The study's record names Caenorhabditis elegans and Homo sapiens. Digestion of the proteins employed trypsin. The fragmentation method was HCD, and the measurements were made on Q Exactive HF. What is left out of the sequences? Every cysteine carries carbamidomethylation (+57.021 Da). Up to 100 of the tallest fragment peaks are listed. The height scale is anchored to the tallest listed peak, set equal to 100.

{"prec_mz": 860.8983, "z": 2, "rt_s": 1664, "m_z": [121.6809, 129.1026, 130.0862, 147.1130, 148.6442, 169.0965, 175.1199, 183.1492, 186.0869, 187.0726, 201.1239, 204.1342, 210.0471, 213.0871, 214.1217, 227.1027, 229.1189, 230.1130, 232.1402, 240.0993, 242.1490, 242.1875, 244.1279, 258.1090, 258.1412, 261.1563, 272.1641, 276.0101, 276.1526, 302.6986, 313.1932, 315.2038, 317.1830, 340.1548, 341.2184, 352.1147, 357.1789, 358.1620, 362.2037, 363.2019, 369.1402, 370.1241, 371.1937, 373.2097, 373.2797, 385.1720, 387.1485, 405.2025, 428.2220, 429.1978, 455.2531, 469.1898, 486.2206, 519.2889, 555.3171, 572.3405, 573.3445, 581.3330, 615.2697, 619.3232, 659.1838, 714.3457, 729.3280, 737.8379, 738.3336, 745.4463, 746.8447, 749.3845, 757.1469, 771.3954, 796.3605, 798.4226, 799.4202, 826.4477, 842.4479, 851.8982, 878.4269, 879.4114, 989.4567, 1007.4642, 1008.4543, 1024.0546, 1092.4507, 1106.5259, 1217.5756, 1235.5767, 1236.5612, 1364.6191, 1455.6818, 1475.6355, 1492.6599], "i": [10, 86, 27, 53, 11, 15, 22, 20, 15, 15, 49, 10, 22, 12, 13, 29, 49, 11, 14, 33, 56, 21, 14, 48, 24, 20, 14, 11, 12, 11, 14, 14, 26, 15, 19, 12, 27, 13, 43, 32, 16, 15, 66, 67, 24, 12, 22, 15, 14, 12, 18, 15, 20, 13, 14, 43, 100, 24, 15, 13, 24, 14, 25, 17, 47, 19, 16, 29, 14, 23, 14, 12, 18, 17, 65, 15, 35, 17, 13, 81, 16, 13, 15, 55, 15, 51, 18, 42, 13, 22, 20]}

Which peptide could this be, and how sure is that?
  VEQEEVEETERSEK - 99%

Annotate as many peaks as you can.
- 129.10: y(1)-H2O
- 1007.46: y(8)
- 1106.53: y(9)
- 147.11: y(1)
- 1235.58: y(10)
- 201.12: a(2)
- 229.12: b(2)
- 738.33: y(12)-NH3^2
- 1364.62: y(11)
- 878.43: y(7)
- 749.38: y(6)
- 130.09: y(1)-NH3
- 357.18: b(3)
- 258.14: y(2)-H2O
- 1475.64: y(12)-NH3
- 387.15: internal EQE
- 486.22: b(4)
- 1492.66: y(12)
- 737.84: y(12)-H2O^2
- 746.84: y(12)^2
- 369.14: internal EQE-H2O
- 615.27: b(5)
- 851.90: precursor-H2O^2
- 469.19: b(4)-NH3
- 1217.58: y(10)-H2O
- 340.15: b(3)-NH3
- 519.29: y(4)
- 358.16: internal EEV
- 989.46: y(8)-H2O
- 276.15: y(2)

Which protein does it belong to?
Small ribosomal subunit protein mS31 (mrps-31, Q09261, Caenorhabditis elegans), residues 180 to 193.

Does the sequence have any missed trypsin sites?
The enzyme failed to cut after R11, giving a count of 1.